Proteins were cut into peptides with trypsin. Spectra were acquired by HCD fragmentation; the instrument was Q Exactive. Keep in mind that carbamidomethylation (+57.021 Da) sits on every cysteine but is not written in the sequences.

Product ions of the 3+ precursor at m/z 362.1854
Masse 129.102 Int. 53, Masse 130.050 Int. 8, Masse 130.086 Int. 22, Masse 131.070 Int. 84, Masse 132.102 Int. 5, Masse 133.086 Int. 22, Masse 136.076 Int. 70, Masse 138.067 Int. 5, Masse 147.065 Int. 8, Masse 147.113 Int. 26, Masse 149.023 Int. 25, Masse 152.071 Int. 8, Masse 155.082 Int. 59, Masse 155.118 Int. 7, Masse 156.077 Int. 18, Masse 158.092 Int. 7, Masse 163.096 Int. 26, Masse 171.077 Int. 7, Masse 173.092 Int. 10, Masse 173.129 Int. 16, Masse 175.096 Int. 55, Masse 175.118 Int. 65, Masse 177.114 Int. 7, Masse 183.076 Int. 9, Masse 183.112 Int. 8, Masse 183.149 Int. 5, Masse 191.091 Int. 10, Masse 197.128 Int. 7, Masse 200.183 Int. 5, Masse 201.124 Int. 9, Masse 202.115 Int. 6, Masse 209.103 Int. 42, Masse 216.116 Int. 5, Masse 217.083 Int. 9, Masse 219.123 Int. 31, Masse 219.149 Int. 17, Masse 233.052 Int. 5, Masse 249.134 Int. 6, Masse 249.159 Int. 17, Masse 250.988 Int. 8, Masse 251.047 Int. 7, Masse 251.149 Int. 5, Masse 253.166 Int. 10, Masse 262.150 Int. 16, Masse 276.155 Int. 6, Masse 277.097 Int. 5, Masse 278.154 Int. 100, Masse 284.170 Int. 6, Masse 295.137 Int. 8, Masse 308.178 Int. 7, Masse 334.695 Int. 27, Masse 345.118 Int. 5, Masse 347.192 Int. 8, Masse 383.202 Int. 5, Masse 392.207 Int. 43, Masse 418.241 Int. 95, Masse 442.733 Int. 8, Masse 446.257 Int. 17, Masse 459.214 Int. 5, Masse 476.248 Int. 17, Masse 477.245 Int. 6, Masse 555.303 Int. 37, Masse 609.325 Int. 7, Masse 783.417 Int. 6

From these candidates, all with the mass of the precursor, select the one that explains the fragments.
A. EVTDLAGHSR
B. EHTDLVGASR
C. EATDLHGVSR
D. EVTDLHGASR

EATDLHGVSR (C). Count of matched b and y ions: 2 for A, 2 for B, 9 for C and 2 for D.

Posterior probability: 0.99
Ion assignments: y1-NH3 158.092, a2 173.092, y1 175.118, b2-H2O 183.076, y2 262.150, y5++ 278.154, y6++ 334.695, y7-H2O++ 383.202, y7++ 392.207, y4 418.241, y8++ 442.733, y5 555.303, y7 783.417